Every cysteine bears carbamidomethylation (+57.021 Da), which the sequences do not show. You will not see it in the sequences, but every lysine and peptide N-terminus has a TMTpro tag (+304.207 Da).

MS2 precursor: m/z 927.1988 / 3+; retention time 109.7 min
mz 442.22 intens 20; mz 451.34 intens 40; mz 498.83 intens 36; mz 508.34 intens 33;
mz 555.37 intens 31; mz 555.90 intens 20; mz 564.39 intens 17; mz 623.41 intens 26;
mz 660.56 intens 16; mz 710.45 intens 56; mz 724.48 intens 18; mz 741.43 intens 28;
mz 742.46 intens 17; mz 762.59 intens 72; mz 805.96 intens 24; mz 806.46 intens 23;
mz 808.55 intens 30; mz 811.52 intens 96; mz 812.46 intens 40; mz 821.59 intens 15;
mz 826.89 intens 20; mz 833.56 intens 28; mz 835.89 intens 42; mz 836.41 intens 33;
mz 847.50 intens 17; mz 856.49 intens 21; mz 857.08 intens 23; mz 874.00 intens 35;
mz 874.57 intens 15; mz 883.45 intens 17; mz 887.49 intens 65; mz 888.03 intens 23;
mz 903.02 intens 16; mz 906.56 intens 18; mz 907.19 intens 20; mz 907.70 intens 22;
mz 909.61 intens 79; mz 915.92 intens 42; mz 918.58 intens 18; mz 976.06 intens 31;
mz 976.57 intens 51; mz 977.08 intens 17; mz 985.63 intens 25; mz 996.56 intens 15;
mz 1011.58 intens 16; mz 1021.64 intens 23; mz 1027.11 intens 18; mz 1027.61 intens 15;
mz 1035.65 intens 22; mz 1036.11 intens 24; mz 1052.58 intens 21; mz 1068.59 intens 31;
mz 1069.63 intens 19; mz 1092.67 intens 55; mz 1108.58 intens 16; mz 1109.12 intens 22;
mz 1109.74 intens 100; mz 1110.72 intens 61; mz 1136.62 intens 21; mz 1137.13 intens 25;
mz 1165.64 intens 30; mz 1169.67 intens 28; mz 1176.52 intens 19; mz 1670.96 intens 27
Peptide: LHSLQLLPIYQTGSLTSDGK (firm)
Elemental formula: C113[13C]14H209N27[15N]4O37 | Calculated monoisotopic mass: 2778.5777 Da | Precursor mass error: -1.1 ppm | Share of listed intensity explained: 50% | Source protein: BLOC-2 complex member HPS3 (HPS3, Q969F9) | Residues: 312-331 | Organism: Homo sapiens | Precursor neutral mass: 2778.575 Da
What each peak is:
b5^2: 442.22
y1: 451.34
b6^2: 498.83
y2: 508.34
b2: 555.37
y3: 623.41
b9^2: 660.56
y4: 710.45
b11^2: 805.96
y5: 811.52
y5 isotope: 812.46
y13^2: 835.89
b12-18^2: 847.50
b12^2: 856.49
b5 or y14-18^2: 883.45
y6-18: 906.56
b15-18^2: 976.06
b6: 996.56
y7: 1011.58
b16^2: 1035.65
y8: 1068.59
b7-17: 1092.67
b7: 1109.74
b7 isotope: 1110.72
b18^2: 1136.62
b19^2: 1165.64
y9: 1169.67
y13: 1670.96

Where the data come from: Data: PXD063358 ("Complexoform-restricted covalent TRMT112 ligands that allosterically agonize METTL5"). Sample origin: Homo sapiens. Ramos cells treated with competitors (50 µM, 3 h) then alkyne probes (10 µM, 1 h); lysate click-conjugated to biotin-azide, streptavidin-enriched, on-bead trypsin digest, TMT labelled, fractionated; C18 nanoLC, Orbitrap MS3-based TMT quantification. The sample: strain: Ramos; material: cells; extract: streptavidin enrichment of probe-labelled proteins (protein-directed ABPP); method: TMT multiplex, MS3, Orbitrap; multiplexed conditions: DMSO or competitors FWG-1A, FWG-1B, FWG-2A, FWG-2B (50 µM, 3 h) followed by alkyne probes FWG-3A, FWG-3B, FWG-4A, FWG-4B (10 µM, 1 h); fraction: 01. The proteins had been digested by trypsin. Fragmented by CID. Fragment m/z values are accurate only to about 0.5.